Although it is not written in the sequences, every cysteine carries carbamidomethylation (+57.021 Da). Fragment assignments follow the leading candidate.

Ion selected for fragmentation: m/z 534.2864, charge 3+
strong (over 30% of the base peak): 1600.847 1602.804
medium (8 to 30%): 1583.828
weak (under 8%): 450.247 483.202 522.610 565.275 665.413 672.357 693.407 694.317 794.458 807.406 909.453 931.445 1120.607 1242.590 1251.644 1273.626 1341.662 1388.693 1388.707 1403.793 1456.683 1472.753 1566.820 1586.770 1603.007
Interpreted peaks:
450.247 y3
565.275 y4
694.317 y5
807.406 y6
693.407 b5
794.458 b6
665.413 a5
1600.847 precursor
Leading candidate: K[+72.0211]NKIHTLEDFQR
Match probability: 0.30
Next best: KNK[+72.0211]IHTLEDFQR (0.10); something unlisted (0.60)

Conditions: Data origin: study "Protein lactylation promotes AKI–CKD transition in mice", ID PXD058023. In terms of species, the sample is from Mus musculus. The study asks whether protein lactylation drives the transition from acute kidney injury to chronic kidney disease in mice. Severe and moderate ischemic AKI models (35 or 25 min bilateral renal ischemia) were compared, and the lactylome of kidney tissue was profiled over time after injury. Experimental condition: material: kidney. Digestion of the proteins employed trypsin. Acquisition instrument: timsTOF Pro. The peak lists were processed by MaxQuant, which moves fragments of known charge to their 1+ m/z.